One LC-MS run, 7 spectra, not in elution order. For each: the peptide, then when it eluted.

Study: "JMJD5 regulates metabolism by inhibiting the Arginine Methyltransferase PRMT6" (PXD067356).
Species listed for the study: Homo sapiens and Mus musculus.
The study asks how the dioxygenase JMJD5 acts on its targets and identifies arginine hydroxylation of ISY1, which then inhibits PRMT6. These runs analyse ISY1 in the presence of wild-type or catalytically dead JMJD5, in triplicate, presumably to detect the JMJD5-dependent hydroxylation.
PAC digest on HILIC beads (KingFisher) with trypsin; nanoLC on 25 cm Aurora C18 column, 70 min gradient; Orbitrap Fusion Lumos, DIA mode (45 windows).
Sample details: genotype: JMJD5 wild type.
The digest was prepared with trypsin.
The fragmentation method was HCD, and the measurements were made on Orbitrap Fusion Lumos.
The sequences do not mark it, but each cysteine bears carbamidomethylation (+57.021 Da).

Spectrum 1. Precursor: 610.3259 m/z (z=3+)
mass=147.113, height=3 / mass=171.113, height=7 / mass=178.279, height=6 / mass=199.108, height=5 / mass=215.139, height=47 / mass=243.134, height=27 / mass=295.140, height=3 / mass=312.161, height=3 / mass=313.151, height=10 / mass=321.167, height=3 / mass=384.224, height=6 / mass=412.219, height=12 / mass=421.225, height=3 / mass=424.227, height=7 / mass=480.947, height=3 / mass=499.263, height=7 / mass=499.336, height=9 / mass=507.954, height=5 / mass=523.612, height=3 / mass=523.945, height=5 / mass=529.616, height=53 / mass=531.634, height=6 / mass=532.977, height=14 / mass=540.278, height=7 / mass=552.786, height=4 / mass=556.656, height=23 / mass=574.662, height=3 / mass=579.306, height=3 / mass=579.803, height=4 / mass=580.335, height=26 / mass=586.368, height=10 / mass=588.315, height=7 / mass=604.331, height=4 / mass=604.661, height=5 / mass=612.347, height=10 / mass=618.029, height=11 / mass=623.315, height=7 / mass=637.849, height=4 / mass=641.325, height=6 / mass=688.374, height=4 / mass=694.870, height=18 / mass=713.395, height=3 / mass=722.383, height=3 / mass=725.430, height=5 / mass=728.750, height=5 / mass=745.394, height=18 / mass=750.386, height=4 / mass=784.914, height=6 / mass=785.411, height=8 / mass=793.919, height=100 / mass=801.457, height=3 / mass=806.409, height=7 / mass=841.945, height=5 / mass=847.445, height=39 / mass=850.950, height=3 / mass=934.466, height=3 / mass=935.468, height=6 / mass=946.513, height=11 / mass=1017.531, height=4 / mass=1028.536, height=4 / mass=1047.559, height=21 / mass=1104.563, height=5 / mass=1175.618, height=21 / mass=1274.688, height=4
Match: LEPTNVQTVTCSPRVK [99%]
Assigned peaks: [(147.113, "y1"), (171.113, "int PT-CO"), (199.108, "int PT"), (215.139, "a2"), (243.134, "b2"), (295.140, "int PTN-H2O"), (313.151, "int PTN"), (412.219, "int PTNV"), (424.227, "y7++"), (499.336, "y4"), (529.616, "y14+++"), (540.278, "int PTNVQ"), (579.306, "y10-H2O++"), (579.803, "y10-NH3++"), (586.368, "y5"), (588.315, "y10++"), (637.849, "y11++"), (641.325, "int PTNVQT"), (694.870, "y12++"), (745.394, "y13++"), (784.914, "y14-H2O++"), (785.411, "y14-NH3++"), (793.919, "y14++"), (847.445, "y7"), (946.513, "y8"), (1047.559, "y9"), (1175.618, "y10"), (1274.688, "y11")]
RT: 28.0 min

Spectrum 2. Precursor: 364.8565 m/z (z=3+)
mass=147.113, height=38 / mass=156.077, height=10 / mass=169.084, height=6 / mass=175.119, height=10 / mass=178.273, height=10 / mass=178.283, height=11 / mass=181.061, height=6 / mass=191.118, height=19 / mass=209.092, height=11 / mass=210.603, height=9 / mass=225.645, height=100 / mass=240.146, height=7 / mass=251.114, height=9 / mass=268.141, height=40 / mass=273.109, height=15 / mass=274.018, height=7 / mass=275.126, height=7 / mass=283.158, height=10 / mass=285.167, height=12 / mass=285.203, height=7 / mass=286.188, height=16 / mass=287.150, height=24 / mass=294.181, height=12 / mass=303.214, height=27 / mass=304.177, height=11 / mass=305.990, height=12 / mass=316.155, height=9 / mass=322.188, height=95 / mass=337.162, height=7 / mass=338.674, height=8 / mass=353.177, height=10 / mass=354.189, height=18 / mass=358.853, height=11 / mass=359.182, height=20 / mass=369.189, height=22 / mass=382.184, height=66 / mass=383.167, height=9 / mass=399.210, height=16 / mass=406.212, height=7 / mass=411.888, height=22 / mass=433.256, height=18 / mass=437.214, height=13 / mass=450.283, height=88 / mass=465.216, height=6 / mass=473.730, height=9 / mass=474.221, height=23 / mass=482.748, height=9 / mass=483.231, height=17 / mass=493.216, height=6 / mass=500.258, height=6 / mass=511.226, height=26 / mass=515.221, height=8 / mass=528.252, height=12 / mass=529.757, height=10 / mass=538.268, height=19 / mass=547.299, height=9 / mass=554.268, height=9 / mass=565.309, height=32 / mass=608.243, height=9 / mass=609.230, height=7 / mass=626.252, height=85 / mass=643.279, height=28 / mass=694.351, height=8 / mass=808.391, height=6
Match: QRNEDFRK [99%]
Assigned peaks: [(147.113, "y1"), (225.645, "y3++"), (268.141, "b2-NH3"), (283.158, "y4++"), (285.167, "b2"), (285.203, "y2-H2O"), (286.188, "y2-NH3"), (303.214, "y2"), (304.177, "int FR"), (338.674, "y5-H2O++"), (358.853, "prec-H2O+++"), (359.182, "prec-NH3+++"), (382.184, "b3-NH3"), (399.210, "b3"), (433.256, "y3-NH3"), (450.283, "y3"), (465.216, "b7-NH3++"), (473.730, "b7++"), (482.748, "y7++"), (500.258, "a4"), (511.226, "b4-NH3"), (515.221, "int RNED"), (528.252, "b4"), (547.299, "y4-H2O"), (565.309, "y4"), (626.252, "b5-NH3"), (643.279, "b5"), (694.351, "y5"), (808.391, "y6")]
RT: 6.5 min

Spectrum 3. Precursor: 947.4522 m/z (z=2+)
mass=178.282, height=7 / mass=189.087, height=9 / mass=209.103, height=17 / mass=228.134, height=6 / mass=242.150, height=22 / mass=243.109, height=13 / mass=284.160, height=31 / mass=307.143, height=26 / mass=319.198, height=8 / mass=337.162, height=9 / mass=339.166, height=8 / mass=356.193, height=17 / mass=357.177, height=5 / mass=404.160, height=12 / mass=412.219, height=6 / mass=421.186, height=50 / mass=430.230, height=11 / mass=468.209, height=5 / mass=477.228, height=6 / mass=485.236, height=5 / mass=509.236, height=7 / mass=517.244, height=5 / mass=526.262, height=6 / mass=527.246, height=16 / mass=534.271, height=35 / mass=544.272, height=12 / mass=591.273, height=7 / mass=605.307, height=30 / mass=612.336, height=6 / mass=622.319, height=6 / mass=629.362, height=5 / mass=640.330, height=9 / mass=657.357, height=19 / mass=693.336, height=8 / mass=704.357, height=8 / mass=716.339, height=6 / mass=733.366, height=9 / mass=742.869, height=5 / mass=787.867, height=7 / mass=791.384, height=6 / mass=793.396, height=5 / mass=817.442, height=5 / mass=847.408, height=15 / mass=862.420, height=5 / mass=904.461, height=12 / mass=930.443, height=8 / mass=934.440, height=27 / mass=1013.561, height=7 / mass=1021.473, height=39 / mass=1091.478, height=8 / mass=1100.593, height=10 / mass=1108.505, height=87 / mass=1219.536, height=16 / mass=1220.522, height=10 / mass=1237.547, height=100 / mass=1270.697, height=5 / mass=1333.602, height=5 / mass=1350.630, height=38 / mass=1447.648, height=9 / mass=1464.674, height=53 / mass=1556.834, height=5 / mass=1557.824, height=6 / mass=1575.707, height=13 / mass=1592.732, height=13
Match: STIQNLESSSNQALNCK [99%]
Assigned peaks: [(189.087, "b2"), (228.134, "int NL"), (242.150, "int IQ"), (243.109, "int QN"), (284.160, "b3-H2O"), (307.143, "y2"), (339.166, "int NLE-H2O"), (356.193, "int IQN"), (357.177, "int NLE"), (404.160, "y3-NH3"), (412.219, "b4-H2O"), (421.186, "y3"), (430.230, "b4"), (485.236, "int QNLE"), (517.244, "y4-NH3"), (526.262, "b5-H2O"), (527.246, "b5-NH3"), (534.271, "y4"), (544.272, "b5"), (605.307, "y5"), (629.362, "a6"), (640.330, "b6-NH3"), (657.357, "b6"), (716.339, "y6-NH3"), (733.366, "y6"), (787.867, "y14-H2O++"), (847.408, "y7"), (934.440, "y8"), (1021.473, "y9"), (1091.478, "y10-NH3"), (1108.505, "y10"), (1219.536, "y11-H2O"), (1220.522, "y11-NH3"), (1237.547, "y11"), (1333.602, "y12-NH3"), (1350.630, "y12"), (1447.648, "y13-NH3"), (1464.674, "y13"), (1575.707, "y14-NH3"), (1592.732, "y14")]
RT: 31.3 min

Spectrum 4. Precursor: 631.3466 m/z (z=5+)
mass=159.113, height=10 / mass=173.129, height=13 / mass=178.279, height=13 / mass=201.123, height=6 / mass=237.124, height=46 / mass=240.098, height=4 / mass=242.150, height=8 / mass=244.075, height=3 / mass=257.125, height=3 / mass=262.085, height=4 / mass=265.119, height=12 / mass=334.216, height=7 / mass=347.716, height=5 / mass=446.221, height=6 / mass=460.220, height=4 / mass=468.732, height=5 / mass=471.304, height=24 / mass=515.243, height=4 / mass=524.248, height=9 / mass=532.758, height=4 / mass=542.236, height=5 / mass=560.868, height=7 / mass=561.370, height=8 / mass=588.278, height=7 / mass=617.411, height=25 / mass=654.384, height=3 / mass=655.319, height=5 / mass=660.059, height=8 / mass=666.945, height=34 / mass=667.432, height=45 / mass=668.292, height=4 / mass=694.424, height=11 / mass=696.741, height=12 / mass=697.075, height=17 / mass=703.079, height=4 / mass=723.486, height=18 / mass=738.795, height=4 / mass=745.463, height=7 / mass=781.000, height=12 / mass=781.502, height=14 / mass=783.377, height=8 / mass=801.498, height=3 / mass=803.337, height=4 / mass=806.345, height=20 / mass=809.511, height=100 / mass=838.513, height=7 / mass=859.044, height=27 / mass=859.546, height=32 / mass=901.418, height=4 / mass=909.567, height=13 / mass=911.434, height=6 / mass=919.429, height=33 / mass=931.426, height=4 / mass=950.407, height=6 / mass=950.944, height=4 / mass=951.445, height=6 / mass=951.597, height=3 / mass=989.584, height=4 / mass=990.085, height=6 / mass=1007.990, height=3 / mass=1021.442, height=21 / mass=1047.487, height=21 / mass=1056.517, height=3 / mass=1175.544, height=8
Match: TYFAHDALQQCTVGDIVLLRALPVPRAK [99%]
Assigned peaks: [(201.123, "y2-NH3"), (237.124, "a2"), (242.150, "int LQ"), (244.075, "int CT-H2O"), (257.125, "int QQ"), (262.085, "int CT"), (265.119, "b2"), (334.216, "y6++"), (460.220, "b8++"), (471.304, "y4"), (515.243, "b9-H2O++"), (524.248, "b9++"), (560.868, "y10++"), (561.370, "y10++ 13C"), (588.278, "b10++"), (617.411, "y11++"), (660.059, "y18+++"), (666.945, "y12++"), (668.292, "b11++"), (723.486, "y13++"), (781.000, "y14++"), (781.502, "y14++ 13C"), (806.345, "b7"), (809.511, "y15++"), (859.044, "y16++"), (859.546, "y16++ 13C"), (901.418, "b8-H2O"), (909.567, "y17++"), (919.429, "b8"), (951.445, "b17-H2O++"), (989.584, "y18++"), (990.085, "y18++ 13C"), (1007.990, "b18-H2O++"), (1047.487, "b9"), (1175.544, "b10")]
RT: 48.4 min

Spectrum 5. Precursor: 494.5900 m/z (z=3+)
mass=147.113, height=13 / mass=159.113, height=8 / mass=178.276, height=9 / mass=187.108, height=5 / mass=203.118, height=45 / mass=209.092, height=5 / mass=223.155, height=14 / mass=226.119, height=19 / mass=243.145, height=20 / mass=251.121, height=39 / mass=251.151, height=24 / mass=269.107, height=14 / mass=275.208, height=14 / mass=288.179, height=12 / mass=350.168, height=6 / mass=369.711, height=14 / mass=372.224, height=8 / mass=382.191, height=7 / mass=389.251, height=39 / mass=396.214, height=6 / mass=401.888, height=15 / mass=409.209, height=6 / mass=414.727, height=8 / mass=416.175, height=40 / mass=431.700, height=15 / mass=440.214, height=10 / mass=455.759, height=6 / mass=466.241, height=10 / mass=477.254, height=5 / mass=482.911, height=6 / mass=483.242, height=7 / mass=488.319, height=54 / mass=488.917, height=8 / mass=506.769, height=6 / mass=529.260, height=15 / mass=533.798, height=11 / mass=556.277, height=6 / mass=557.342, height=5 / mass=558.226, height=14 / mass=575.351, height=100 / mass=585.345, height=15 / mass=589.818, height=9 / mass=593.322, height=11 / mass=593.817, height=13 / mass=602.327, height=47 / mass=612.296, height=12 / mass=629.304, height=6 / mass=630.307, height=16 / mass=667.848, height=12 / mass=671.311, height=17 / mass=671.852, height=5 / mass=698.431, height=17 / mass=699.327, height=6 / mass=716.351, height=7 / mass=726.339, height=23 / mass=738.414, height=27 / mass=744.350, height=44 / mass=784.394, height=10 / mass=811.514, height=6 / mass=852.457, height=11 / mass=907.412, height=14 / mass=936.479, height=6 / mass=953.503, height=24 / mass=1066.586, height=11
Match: FMHLTNYSVNKK [99%]
Assigned peaks: [(147.113, "y1"), (159.113, "int SV-CO"), (187.108, "int SV"), (223.155, "int HL-CO"), (243.145, "int NK"), (251.121, "a2"), (251.151, "int HL"), (269.107, "int MH"), (275.208, "y2"), (288.179, "y5++"), (350.168, "int YSV"), (369.711, "y6++"), (372.224, "y3-NH3"), (382.191, "int MHL"), (389.251, "y3"), (401.888, "y10+++"), (416.175, "b3"), (466.241, "int HLTN"), (477.254, "y8++"), (483.242, "int MHLT"), (488.319, "y4"), (488.917, "prec-NH3+++"), (529.260, "b4"), (533.798, "y9++"), (557.342, "y5-H2O"), (575.351, "y5"), (593.322, "y10-H2O++"), (593.817, "y10-NH3++"), (602.327, "y10++"), (612.296, "b5-H2O"), (630.307, "b5"), (667.848, "y11++"), (716.351, "a6"), (726.339, "b6-H2O"), (738.414, "y6"), (744.350, "b6"), (852.457, "y7"), (907.412, "b7"), (936.479, "y8-NH3"), (953.503, "y8"), (1066.586, "y9")]
RT: 27.0 min

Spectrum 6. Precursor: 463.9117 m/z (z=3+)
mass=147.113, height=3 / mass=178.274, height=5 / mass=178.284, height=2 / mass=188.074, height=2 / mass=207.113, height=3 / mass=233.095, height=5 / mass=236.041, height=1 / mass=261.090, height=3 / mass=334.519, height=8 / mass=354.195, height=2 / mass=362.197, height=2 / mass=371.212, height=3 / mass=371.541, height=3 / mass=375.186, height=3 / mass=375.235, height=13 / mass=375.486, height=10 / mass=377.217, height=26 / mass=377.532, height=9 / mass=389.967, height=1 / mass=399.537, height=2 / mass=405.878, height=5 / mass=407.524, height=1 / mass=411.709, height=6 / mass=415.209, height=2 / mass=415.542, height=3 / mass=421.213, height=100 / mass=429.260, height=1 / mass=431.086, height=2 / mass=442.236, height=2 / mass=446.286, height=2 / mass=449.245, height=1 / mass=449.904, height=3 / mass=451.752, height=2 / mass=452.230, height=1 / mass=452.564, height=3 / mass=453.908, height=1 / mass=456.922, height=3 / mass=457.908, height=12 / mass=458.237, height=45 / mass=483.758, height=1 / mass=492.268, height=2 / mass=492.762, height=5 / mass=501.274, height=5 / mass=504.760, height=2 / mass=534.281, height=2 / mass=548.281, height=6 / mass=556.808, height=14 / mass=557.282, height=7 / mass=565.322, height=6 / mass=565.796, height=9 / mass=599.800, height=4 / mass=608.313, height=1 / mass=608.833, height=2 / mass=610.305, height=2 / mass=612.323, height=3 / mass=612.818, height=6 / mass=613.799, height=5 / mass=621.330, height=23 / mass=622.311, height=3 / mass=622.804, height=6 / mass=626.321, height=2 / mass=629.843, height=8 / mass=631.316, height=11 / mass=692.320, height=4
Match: MEARPRRQSMK [98%]
Assigned peaks: [(147.113, "y1"), (233.095, "a2"), (261.090, "b2"), (377.217, "y9+++"), (449.245, "b7++"), (451.752, "y7++"), (457.908, "prec-H2O+++"), (458.237, "prec-NH3+++"), (504.760, "b8-NH3++"), (548.281, "b9-NH3++"), (556.808, "y9-NH3++"), (565.322, "y9++"), (613.799, "b10-NH3++"), (621.330, "y10-NH3++"), (622.311, "b10++"), (629.843, "y10++")]
RT: 7.4 min

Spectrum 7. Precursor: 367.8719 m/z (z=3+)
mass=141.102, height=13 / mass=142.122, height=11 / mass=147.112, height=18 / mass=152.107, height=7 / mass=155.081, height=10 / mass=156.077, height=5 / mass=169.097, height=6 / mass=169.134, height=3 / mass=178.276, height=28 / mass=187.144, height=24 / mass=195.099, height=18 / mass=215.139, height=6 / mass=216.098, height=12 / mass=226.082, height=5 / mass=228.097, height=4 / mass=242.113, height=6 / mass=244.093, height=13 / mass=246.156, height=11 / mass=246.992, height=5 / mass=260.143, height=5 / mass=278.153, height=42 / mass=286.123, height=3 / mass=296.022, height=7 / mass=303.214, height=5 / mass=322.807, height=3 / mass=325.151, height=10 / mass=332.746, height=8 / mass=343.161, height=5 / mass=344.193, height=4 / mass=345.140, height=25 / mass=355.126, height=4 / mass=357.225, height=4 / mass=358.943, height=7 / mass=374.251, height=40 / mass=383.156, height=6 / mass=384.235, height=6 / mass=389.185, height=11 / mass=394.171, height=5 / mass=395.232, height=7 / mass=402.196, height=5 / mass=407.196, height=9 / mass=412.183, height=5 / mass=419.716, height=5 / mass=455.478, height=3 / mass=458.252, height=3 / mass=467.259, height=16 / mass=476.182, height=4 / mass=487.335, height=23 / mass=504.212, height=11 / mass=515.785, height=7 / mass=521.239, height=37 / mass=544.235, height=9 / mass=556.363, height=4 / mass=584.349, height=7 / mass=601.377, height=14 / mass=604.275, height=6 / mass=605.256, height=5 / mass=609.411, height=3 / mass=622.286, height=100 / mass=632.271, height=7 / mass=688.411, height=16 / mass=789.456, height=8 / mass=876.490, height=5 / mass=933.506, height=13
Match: APGSTSNLARK [99%]
Assigned peaks: [(141.102, "a2"), (147.112, "y1"), (169.097, "b2"), (242.113, "int PGS"), (303.214, "y2"), (343.161, "int PGST"), (344.193, "y10+++"), (357.225, "y3-NH3"), (374.251, "y3"), (395.232, "y7++"), (458.252, "y9-H2O++"), (467.259, "y9++"), (487.335, "y4"), (515.785, "y10++"), (544.235, "int PGSTSN"), (584.349, "y5-NH3"), (601.377, "y5"), (688.411, "y6"), (789.456, "y7"), (876.490, "y8"), (933.506, "y9")]
RT: 10.5 min